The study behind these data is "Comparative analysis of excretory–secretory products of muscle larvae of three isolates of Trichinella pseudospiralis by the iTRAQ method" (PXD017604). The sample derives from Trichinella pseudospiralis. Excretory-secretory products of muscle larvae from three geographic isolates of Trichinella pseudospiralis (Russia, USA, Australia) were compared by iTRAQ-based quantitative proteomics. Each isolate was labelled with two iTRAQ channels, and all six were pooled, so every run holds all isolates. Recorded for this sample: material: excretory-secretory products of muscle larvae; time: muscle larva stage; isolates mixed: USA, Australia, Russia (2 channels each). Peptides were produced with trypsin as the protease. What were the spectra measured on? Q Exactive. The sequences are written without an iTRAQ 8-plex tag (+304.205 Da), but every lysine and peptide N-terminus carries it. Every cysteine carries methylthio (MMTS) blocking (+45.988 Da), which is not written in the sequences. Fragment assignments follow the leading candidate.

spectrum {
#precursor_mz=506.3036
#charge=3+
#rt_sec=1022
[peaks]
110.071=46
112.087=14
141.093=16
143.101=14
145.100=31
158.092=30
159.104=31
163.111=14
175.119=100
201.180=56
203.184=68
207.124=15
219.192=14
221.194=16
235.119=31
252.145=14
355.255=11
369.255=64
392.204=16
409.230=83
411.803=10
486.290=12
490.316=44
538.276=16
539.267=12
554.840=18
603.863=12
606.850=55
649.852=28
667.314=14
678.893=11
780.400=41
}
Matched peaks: 175.119: y1 | 409.230: y3 | 538.276: y4 | 667.314: y5 | 780.400: y6 | 369.255: b1++ | 490.316: b3++ | 554.840: b4++ | 158.092: y1-NH3 | 392.204: y3-NH3 | 207.124: int(PH-CO) | 235.119: int(PH) | 110.071: immonium H | 112.087: immonium R-NH3
Assignment: KLEEPHR (confident)
Mods: only the fixed ones
Calculated mass: 1515.8983 Da
Intensity explained: 56%
Bonds covered: 5 of 6
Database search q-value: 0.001
Precursor neutral mass: 1515.889 Da